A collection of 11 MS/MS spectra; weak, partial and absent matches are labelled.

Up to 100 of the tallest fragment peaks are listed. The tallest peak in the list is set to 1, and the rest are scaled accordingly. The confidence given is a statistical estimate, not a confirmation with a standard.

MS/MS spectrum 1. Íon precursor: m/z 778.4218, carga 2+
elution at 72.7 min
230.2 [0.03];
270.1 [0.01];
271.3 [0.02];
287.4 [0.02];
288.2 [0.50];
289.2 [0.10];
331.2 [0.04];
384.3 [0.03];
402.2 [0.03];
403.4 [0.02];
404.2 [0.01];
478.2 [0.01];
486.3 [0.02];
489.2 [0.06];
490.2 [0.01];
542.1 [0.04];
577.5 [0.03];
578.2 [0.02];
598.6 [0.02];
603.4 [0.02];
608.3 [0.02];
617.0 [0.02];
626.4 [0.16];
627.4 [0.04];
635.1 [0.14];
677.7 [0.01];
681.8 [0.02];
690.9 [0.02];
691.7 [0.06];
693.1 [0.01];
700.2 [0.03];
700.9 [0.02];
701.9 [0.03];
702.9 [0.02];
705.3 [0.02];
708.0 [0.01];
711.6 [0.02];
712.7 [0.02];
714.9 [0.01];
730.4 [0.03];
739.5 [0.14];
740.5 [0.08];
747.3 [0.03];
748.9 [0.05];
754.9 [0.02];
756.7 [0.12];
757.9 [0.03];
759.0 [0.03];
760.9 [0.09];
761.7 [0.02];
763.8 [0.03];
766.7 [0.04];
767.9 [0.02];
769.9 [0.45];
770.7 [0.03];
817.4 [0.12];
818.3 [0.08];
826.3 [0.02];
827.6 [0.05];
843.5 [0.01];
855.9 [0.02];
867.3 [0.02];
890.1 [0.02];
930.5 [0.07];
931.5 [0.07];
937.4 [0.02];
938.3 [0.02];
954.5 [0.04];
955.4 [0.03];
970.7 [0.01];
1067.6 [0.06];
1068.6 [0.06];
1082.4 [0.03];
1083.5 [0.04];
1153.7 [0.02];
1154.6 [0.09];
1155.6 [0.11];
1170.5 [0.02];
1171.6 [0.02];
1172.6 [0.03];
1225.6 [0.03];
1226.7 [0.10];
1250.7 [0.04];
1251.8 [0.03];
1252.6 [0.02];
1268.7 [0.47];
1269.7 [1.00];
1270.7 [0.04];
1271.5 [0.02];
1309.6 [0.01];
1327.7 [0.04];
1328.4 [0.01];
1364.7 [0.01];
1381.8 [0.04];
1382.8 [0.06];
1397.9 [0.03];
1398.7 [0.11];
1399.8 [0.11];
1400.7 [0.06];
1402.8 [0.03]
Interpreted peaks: 288.2 y2; 730.4 y6; 817.4 y7; 930.5 y8; 1067.6 y9; 1154.6 y10; 1225.6 y11; 331.2 b1; 402.2 b2; 489.2 b3; 626.4 b4; 739.5 b5; 954.5 b7; 1153.7 b9; 1268.7 b10; 635.1 b10(2+); 1381.8 b11; 271.3 y2-NH3; 384.3 b2-H2O; 1250.7 b10-H2O; 769.9 p-H2O(2+); 490.2 b3 M+1; 627.4 b4 M+1; 740.5 b5 M+1; 1251.8 b10-H2O M+1
Likeliest peptide: (tmt)-TASHLSQQADLR
Match confidence: almost certain, 99%
Other candidates: none in contention

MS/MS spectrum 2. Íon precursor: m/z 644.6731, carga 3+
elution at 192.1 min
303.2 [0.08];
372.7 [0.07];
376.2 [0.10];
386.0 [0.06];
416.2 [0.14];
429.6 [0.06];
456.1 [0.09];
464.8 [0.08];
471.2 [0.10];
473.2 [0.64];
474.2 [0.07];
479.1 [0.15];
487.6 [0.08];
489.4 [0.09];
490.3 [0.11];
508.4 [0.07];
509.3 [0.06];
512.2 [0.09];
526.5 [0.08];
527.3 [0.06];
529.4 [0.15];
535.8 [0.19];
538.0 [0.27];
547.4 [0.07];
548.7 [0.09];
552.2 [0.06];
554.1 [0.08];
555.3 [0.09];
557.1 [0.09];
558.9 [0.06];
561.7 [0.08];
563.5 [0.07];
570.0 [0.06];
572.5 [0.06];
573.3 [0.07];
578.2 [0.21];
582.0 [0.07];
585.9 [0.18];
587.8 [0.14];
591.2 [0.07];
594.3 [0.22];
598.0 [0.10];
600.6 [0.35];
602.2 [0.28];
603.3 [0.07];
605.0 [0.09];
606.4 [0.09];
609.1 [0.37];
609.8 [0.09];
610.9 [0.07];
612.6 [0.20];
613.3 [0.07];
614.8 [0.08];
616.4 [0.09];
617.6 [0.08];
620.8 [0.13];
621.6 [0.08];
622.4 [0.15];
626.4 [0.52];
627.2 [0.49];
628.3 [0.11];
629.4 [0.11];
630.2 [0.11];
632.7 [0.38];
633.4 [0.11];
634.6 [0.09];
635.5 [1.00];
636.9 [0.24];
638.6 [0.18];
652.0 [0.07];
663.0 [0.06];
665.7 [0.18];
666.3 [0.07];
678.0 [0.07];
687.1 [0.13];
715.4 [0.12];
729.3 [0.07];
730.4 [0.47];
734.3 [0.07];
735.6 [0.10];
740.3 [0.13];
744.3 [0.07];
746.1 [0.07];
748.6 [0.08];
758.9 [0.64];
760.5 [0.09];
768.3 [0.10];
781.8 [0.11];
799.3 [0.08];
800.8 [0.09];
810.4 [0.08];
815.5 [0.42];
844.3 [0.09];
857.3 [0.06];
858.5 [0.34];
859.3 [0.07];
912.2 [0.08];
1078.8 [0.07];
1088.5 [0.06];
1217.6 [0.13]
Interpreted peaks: 303.2 y2; 416.2 y3; 473.2 y4; 602.2 y5; 715.4 y6; 844.3 y7; 487.6 y8(2+); 538.0 y9(2+); 594.3 y10(2+); 858.5 b6; 1088.5 b8; 1217.6 b9; 609.1 b9(2+); 730.4 b11(2+); 758.9 b12(2+); 815.5 b13(2+); 600.6 b9-H2O(2+); 547.4 a3; 474.2 y4 M+1; 603.3 y5 M+1
Likeliest peptide: (tmt)-ETN(deam)GLLTEELEGLQR
Match confidence: highly likely, 90%
Other candidates: none in contention

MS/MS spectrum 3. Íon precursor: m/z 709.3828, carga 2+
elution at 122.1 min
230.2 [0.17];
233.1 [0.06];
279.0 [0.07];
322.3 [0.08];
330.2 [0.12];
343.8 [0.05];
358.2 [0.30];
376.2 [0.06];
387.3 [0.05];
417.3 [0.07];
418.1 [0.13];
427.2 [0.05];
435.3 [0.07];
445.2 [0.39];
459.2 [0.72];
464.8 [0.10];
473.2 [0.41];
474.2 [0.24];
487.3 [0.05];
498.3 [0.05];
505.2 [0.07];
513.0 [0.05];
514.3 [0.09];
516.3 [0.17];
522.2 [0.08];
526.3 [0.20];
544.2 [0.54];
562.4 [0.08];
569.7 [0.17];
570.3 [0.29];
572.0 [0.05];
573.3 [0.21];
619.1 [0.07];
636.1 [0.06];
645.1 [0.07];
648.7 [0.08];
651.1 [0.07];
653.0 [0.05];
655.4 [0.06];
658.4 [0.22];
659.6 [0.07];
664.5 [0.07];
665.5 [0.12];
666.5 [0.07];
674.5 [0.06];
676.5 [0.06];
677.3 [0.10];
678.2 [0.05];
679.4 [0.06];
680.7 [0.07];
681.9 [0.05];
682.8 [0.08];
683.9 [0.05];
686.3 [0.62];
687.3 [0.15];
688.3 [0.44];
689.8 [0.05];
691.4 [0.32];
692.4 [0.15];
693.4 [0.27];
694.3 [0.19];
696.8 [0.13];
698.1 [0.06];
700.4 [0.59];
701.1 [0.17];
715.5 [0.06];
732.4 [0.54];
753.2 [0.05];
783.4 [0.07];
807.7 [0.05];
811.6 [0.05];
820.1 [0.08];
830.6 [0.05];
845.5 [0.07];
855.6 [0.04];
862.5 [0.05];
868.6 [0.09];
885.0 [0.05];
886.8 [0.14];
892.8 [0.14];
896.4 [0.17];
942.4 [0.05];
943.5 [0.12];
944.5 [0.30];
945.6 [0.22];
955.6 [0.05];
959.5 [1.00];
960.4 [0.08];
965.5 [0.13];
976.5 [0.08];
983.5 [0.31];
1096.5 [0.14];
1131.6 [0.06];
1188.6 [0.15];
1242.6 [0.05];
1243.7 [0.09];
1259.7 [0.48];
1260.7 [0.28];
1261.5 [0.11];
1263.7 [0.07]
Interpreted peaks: 435.3 y3; 522.2 y4; 732.4 y6; 845.5 y7; 959.5 y8; 1131.6 y10; 459.2 b3; 573.3 b4; 686.3 b5; 783.4 b6; 896.4 b7; 983.5 b8; 1243.7 b10; 417.3 y3-H2O; 418.1 y3-NH3; 505.2 y4-NH3; 942.4 y8-NH3; 965.5 b8-H2O; 955.6 a8; 700.4 p-H2O(2+); 687.3 b5 M+1; 960.4 y8 M+1
Likeliest peptide: (tmt)-GGDNIPLSPYR
Match confidence: almost certain, 99%
Other candidates: none in contention

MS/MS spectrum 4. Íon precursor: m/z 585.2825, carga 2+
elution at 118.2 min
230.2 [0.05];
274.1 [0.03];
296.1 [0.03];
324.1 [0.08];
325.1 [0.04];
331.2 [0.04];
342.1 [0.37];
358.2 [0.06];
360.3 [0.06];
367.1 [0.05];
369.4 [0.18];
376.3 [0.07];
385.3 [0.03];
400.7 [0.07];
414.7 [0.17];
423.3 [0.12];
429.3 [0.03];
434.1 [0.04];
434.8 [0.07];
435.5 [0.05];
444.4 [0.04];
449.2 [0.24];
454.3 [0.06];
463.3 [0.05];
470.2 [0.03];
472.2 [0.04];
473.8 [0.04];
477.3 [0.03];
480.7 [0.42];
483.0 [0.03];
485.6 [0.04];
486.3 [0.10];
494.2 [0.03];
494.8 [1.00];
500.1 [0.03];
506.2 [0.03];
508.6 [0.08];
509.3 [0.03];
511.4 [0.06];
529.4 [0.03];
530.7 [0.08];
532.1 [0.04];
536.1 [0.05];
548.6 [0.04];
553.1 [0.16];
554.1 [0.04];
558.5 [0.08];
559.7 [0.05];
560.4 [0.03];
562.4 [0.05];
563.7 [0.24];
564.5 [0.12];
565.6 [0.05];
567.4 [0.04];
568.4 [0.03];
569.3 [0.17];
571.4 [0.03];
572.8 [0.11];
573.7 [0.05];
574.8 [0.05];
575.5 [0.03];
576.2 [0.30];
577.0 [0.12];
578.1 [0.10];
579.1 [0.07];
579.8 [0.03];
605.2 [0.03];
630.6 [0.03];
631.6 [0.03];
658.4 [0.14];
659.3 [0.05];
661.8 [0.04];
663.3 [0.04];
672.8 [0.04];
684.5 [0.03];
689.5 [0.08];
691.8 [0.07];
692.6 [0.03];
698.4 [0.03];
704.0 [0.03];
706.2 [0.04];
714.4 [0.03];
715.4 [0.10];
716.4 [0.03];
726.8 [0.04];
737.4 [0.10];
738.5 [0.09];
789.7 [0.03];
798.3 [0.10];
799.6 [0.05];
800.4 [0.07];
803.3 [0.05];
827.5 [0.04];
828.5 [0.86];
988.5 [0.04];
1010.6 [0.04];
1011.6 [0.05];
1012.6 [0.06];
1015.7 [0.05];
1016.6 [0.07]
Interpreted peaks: 342.1 y2; 803.3 y7; 367.1 b1; 454.3 b2; 511.4 b3; 658.4 b4; 715.4 b5; 828.5 b6; 414.7 b6(2+); 988.5 b7; 494.8 b7(2+); 324.1 y2-H2O; 576.2 p-H2O(2+)
Likeliest peptide: (tmt)-HSGFGLC(cam)Y
Match confidence: almost certain, 99%
Other candidates: none in contention

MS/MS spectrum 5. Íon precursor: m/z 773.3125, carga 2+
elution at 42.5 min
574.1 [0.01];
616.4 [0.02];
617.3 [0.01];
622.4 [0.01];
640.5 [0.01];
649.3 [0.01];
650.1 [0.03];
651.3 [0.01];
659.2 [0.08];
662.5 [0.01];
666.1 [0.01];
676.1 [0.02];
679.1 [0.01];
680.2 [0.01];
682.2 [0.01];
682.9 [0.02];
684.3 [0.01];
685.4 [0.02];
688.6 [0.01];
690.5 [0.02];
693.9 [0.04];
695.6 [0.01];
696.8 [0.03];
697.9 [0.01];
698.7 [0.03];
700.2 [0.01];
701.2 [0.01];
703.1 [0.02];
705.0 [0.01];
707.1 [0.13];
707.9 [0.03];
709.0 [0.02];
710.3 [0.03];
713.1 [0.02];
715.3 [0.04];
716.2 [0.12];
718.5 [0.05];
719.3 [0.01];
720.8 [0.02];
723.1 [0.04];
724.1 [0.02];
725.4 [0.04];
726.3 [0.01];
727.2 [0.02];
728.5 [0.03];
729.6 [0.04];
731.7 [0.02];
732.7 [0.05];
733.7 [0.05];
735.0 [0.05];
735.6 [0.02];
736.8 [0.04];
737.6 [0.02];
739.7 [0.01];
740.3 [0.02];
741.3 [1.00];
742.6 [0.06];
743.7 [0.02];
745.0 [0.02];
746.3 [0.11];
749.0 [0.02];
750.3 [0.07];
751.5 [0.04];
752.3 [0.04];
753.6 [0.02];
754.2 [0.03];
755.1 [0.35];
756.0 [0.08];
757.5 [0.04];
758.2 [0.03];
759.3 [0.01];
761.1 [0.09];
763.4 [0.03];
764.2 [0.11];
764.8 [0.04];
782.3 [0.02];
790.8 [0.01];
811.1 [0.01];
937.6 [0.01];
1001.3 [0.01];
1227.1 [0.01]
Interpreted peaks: no assignments
Likeliest peptide: unassigned

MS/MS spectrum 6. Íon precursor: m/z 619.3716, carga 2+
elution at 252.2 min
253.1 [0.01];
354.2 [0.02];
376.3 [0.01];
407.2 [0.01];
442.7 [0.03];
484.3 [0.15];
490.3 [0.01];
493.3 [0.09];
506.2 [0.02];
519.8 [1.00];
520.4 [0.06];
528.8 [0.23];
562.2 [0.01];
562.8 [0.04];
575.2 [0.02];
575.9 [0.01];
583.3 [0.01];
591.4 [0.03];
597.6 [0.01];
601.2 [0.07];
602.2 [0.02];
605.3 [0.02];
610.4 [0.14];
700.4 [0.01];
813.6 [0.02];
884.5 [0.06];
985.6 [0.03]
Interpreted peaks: 253.1 y2; 354.2 y3; 490.3 b2; 813.6 b5; 884.5 b6; 985.6 b7; 610.4 p-H2O(2+)
Likeliest peptide: (tmt)-LFPLLATAY
Match confidence: highly likely, 90%
Other candidates: none in contention

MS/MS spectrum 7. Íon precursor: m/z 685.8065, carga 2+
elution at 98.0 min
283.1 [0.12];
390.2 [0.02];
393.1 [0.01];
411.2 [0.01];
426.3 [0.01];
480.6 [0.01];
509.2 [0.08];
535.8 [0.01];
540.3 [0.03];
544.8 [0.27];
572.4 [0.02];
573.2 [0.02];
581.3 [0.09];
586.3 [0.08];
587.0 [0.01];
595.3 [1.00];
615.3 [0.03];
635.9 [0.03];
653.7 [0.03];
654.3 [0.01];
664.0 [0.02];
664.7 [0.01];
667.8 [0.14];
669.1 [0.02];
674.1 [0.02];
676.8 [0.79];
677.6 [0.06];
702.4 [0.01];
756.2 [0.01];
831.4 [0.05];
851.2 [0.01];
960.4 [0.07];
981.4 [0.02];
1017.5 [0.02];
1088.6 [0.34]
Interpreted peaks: 283.1 y2; 411.2 y4; 540.3 y5; 390.2 b1; 615.3 b3; 702.4 b4; 831.4 b5; 960.4 b6; 1017.5 b7; 1088.6 b8; 676.8 p-H2O(2+)
Likeliest peptide: (tmt)-C(cam)PQSEEGATY
Match confidence: almost certain, 99%
Other candidates: none in contention

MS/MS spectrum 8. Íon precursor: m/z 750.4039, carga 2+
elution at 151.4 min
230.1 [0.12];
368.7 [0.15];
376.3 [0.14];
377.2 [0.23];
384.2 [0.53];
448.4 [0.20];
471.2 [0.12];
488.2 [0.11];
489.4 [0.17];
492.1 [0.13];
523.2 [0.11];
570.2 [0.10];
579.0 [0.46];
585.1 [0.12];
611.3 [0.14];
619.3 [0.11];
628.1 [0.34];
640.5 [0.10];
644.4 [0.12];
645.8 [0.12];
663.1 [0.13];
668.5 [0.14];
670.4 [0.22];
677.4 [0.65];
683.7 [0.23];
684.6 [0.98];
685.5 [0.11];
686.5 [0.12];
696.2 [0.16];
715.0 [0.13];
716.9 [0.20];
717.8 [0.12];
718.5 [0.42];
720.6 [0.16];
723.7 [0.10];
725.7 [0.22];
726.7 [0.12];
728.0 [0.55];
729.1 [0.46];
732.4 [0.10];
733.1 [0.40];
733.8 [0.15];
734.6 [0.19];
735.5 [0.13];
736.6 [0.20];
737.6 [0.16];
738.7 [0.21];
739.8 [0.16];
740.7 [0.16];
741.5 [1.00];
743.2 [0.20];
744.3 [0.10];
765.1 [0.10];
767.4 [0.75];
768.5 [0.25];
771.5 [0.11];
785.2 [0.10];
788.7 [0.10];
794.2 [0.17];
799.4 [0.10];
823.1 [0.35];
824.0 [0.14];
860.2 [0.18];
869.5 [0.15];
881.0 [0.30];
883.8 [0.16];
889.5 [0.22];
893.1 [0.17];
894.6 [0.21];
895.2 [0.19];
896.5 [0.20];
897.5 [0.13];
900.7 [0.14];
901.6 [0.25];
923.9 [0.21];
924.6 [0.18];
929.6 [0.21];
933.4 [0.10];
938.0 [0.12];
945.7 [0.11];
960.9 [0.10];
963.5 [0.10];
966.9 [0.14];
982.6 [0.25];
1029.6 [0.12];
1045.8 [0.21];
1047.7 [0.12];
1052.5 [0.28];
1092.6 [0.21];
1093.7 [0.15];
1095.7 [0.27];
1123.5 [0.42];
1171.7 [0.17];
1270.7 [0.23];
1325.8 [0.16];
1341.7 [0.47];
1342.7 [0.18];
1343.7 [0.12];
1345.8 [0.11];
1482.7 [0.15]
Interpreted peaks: 889.5 y8; 1052.5 y9; 1123.5 y10; 377.2 b1; 448.4 b2; 611.3 b3; 668.5 b4; 869.5 b6; 982.6 b7; 1095.7 b8; 1325.8 b10; 640.5 a4; 741.5 p-H2O(2+)
Likeliest peptide: (tmt)-FAYGSNLLTER
Match confidence: highly likely, 90%
Other candidates: none in contention

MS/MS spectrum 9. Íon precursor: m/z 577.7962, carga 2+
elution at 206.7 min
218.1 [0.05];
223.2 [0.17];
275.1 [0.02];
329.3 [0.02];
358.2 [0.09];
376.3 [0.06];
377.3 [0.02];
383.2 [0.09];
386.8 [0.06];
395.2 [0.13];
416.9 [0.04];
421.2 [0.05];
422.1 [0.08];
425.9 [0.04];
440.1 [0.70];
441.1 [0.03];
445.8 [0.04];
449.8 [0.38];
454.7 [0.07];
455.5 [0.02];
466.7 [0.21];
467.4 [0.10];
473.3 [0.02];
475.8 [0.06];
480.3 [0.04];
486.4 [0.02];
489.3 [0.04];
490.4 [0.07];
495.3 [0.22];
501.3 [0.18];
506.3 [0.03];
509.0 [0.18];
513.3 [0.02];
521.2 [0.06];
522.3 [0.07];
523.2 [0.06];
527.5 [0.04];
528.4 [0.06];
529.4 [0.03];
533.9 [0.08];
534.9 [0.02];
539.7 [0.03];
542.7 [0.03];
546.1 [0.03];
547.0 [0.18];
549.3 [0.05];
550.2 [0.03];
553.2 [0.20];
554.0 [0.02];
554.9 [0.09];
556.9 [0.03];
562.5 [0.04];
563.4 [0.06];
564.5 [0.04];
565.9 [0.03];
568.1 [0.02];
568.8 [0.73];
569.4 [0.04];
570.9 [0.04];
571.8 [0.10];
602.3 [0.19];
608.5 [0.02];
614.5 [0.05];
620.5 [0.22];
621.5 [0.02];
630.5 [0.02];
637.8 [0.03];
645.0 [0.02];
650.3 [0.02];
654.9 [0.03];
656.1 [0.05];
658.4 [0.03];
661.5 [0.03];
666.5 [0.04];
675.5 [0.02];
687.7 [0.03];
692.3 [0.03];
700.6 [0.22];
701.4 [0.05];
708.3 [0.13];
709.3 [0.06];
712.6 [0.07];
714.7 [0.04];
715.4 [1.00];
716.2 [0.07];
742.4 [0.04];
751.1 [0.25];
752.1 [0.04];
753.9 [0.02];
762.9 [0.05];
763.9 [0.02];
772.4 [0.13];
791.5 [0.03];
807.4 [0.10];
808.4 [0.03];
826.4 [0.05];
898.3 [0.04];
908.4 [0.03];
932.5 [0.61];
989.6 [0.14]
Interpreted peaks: 223.2 y2; 383.2 y3; 440.1 y4; 553.2 y5; 826.4 y7; 329.3 b1; 489.3 b2; 602.3 b3; 715.4 b4; 772.4 b5; 932.5 b6; 989.6 b7; 568.8 p-H2O(2+); 441.1 y4 M+1; 554.0 y5 M+1
Likeliest peptide: (tmt)-VC(cam)LIGC(cam)GF
Match confidence: highly likely, 95%
Other candidates: none in contention

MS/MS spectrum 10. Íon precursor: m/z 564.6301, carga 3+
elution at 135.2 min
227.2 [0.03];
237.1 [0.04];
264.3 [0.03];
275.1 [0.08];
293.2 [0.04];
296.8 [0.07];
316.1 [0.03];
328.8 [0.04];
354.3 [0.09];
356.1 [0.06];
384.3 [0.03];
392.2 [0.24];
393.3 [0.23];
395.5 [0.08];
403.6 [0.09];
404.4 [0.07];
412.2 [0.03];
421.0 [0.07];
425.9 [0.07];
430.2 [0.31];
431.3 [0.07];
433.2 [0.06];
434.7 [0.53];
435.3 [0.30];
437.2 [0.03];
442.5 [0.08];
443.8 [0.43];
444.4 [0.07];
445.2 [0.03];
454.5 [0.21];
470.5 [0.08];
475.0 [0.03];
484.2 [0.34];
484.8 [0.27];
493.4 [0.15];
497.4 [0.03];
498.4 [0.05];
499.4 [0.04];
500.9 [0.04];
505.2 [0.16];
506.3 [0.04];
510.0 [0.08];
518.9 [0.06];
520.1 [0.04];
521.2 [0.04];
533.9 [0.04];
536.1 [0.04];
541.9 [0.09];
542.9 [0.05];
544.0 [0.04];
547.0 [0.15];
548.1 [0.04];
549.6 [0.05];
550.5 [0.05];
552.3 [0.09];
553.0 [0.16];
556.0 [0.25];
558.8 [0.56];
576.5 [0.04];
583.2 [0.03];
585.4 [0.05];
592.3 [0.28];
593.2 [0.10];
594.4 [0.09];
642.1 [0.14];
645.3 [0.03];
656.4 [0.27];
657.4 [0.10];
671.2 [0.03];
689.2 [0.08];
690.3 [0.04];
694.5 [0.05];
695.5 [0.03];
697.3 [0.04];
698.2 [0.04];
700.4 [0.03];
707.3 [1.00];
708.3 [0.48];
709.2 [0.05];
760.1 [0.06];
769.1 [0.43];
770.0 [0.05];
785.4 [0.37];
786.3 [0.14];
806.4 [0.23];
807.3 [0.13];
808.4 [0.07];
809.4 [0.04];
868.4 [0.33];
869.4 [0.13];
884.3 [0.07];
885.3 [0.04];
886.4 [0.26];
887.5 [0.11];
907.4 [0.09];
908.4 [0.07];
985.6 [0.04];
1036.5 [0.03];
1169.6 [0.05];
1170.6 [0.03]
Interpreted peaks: 293.2 y2; 392.2 y3; 505.2 y4; 592.3 y5; 707.3 y6; 354.3 y6(2+); 806.4 y7; 403.6 y7(2+); 907.4 y8; 454.5 y8(2+); 1036.5 y9; 518.9 y9(2+); 430.2 b2; 656.4 b4; 785.4 b5; 886.4 b6; 443.8 b6(2+); 985.6 b7; 493.4 b7(2+); 769.1 b12(2+); 275.1 y2-H2O; 412.2 b2-H2O; 868.4 b6-H2O; 434.7 b6-H2O(2+); 484.2 b7-H2O(2+); 541.9 b8-H2O(2+); 1169.6 b9-H2O; 558.8 p-H2O(3+); 431.3 b2 M+1; 506.3 y4 M+1; 593.2 y5 M+1; 657.4 b4 M+1; 708.3 y6 M+1; 786.3 b5 M+1; 807.3 y7 M+1; 869.4 b6-H2O M+1; 887.5 b6 M+1; 1170.6 b9-H2O M+1
Likeliest peptide: (tmt)-SLPEETVDSIVHH
Match confidence: almost certain, 99%
Other candidates: none in contention

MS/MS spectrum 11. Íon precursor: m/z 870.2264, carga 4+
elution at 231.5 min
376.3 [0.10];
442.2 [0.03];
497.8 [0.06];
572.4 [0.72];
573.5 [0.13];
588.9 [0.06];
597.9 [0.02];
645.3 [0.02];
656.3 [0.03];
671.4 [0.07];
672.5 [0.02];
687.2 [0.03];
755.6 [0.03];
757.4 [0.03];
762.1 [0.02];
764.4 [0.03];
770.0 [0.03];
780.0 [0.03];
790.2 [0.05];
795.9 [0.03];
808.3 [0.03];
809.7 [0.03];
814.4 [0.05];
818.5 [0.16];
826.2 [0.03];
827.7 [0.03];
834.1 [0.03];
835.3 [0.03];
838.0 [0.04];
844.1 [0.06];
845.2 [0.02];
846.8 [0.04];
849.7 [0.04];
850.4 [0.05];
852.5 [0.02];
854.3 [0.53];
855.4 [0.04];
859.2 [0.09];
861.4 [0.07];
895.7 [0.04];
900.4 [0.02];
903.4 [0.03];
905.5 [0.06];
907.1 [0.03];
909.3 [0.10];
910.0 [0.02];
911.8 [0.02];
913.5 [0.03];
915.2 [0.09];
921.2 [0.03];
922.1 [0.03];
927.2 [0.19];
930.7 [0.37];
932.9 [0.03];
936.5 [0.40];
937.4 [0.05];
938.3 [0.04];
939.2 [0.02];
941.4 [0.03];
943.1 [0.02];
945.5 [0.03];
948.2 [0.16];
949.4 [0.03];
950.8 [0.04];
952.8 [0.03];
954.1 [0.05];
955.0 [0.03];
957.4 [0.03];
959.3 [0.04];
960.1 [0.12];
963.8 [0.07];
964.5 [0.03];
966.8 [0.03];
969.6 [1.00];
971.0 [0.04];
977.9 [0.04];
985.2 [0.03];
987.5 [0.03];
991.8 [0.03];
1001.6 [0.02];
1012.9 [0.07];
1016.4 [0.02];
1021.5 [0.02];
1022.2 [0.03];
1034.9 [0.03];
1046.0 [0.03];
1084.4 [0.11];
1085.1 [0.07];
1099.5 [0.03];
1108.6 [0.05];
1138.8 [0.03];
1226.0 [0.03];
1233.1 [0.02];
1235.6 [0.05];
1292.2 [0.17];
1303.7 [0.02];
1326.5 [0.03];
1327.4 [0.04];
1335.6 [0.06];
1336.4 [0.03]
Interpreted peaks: 376.3 y1; 572.4 y3; 671.4 y4; 909.3 y22(3+); 1084.4 b17(2+); 1292.2 b21(2+); 936.5 b23(3+); 969.6 b24(3+); 573.5 y3 M+1; 672.5 y4 M+1
Likeliest peptide: (tmt)-LVPVDQIVTLMLDHM(ox)TDTSN(deam)ISHVPVK(tmt)
Match confidence: about even, 60%
Other candidates: (tmt)-LVPVDQIVTLMLDHM(ox)TDTSNISHVPVK(tmt) with an M+1 precursor (less likely, 25%); something else (less likely, 15%)
Either deamidation, or the instrument picked a heavier isotope.

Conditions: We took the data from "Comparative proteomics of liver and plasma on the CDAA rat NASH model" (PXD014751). In terms of species, the sample is from Rattus norvegicus. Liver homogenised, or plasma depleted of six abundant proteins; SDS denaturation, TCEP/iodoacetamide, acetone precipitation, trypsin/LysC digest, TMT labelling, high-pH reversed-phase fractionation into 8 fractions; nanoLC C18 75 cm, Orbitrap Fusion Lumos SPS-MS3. The sample: strain: Han Wistar (RjHan:WI); time: 12 weeks on diet; diet: CDAA and CSAA animals mixed in one TMT plex. Digestion: trypsin. The peptide ions were fragmented by CID; the mass spectrometer was Orbitrap Fusion Lumos. Fragment tolerance: 0.5 m/z.